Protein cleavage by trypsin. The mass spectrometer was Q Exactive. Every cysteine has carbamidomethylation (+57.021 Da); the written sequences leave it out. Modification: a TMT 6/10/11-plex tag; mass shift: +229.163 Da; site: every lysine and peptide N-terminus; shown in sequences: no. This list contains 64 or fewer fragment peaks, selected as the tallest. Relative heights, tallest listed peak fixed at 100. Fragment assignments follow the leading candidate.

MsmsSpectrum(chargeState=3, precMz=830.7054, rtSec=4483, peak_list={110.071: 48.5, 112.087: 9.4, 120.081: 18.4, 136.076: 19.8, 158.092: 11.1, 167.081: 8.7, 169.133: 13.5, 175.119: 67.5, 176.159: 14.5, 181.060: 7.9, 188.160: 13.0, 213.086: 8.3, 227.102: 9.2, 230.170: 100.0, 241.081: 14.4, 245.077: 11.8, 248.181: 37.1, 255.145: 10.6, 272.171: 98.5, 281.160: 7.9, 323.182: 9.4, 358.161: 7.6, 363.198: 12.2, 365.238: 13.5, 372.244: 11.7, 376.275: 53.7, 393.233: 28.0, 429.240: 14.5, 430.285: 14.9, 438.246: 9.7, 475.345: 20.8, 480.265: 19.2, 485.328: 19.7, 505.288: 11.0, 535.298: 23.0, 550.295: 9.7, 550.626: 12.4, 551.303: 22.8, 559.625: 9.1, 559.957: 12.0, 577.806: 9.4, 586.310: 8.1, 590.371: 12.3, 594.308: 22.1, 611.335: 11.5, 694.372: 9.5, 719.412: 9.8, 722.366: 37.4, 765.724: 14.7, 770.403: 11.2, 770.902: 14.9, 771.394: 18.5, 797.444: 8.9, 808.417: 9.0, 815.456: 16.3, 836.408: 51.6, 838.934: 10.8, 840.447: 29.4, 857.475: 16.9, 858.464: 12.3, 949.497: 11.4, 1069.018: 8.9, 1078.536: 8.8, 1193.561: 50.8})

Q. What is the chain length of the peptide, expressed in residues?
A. The peptide has 18 residues.

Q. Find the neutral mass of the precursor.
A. 2489.094 Da [(m/z − 1.00728) × 3].

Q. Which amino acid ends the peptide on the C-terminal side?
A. It is arginine (R).

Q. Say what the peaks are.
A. [(112.09, "immonium R-NH3"), (136.08, "immonium Y"), (158.09, "y1-NH3"), (175.12, "y1"), (230.17, "whole tag"), (255.15, "y2-NH3"), (272.17, "y2"), (358.16, "int(LED)"), (365.24, "a1"), (393.23, "b1"), (438.25, "y4-H3PO4"), (480.27, "b2"), (535.30, "y5-H3PO4"), (594.31, "b3"), (694.37, "a4"), (722.37, "b4"), (808.42, "a5"), (836.41, "b5"), (949.50, "b6"), (1078.54, "b7"), (1193.56, "b8")]

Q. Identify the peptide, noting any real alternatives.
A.
1. YSNQNLEDLMPS[Phospho]RPPS[Phospho]PR | 99%

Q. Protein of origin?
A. Protocadherin Fat 2 (FAT2, Q9NYQ8), residues 4243 to 4260.

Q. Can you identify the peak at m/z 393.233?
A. The signal at m/z 393.233 corresponds to b1, namely the first residue (Y), charge 1+.

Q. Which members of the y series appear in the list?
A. y1 and y2.

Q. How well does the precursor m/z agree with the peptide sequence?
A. The error is -2.8 ppm relative to the theoretical m/z of 830.7078.